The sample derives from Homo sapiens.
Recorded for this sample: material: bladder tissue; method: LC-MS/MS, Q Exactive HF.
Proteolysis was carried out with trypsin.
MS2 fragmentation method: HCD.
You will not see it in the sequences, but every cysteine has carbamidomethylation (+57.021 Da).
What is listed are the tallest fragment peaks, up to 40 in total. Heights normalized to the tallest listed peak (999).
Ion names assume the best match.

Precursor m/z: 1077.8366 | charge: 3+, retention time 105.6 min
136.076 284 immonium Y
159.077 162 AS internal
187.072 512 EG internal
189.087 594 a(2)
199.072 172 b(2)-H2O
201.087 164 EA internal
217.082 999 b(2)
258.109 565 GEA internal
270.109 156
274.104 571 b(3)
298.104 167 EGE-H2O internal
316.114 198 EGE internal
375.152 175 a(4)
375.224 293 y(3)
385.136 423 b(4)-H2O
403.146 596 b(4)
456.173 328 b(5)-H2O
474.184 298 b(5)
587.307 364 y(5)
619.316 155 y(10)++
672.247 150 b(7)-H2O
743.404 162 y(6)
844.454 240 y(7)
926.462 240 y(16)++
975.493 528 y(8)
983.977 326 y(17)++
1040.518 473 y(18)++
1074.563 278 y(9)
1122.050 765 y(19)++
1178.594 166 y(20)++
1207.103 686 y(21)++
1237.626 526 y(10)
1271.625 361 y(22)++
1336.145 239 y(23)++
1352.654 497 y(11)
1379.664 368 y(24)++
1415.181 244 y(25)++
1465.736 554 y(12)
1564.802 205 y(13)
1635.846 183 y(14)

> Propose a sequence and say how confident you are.
SEGEASEEGLYLDSEAVLDYVMTRPDLDK, very strong, 99%